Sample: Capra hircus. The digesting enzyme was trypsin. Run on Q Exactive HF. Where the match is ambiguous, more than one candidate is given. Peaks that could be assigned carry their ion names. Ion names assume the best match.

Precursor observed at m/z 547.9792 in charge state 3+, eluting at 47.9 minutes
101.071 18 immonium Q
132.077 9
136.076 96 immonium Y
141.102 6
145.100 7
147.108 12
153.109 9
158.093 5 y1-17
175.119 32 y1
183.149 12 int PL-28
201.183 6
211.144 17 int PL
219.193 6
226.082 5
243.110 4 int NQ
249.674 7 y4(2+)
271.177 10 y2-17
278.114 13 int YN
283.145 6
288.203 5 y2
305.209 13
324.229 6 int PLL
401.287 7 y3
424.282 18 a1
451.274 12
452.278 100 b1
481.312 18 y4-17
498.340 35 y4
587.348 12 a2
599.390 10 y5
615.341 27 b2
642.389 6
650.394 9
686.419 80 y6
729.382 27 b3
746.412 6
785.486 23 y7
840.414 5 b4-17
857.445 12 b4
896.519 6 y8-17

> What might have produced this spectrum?
* (+304.21)-FYNQVSTPLLR (prob. 0.99)

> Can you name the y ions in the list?
y1, y2, y3, y4, y5, y6 and y7.

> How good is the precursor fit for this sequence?
The calculated m/z equals 547.9804; accordingly, the error equals -2.1 ppm.

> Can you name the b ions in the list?
b1, b2, b3 and b4.

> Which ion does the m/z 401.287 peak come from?
Identity of m/z 401.287: y3 - the last 3 residues (LLR), charge 1+.